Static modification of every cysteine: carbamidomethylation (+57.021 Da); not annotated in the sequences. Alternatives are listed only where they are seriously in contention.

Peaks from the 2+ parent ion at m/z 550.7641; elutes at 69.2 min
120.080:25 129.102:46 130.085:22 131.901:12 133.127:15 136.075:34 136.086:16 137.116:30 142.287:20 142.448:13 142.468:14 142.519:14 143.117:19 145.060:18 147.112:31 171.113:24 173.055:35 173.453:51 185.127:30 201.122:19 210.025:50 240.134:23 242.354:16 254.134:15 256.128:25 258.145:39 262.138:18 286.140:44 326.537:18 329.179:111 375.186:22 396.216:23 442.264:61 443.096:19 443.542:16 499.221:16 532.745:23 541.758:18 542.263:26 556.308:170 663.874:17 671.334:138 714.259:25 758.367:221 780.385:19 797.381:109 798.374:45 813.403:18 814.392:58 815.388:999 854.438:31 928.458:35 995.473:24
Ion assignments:
185.13  y1 +R[+10.0083]
329.18  y3 +GS
442.26  y4 +I
556.31  y5 +N
671.33  y6 +D
758.37  y7 +S
815.39  y8 +G
173.06  b2 +DG
286.14  b3 +L
797.38  y8-H2O
145.06  a2
258.15  a3
541.76  p-H2O²⁺
143.12  internal-GL-CO
171.11  internal-GL
Call: DGLGSDNIGSR[+10.0083] [0.99]
Mods: a heavy SILAC label on R11
Chemical formula: C36[13C]6H71N11[15N]4O19
Calculated monoisotopic mass: 1099.5133 Da
Precursor error: +0.3 ppm
Share of listed intensity explained: 68%
From protein: RNA-binding protein 10 (RBM10, P98175)
Measured neutral mass: 1099.514 Da
Residues whose order the peaks leave open: D1-G2, G9-S10

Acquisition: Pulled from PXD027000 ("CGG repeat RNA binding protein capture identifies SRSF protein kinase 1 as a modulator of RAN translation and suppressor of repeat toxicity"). In terms of species, the sample is from Homo sapiens. Experimental condition: strain: HEK293T; material: cells; extract: FLAG pull-down of PP7-tagged RNA. Enzyme used for proteolysis: trypsin. Run on Orbitrap Fusion, fragmented with HCD.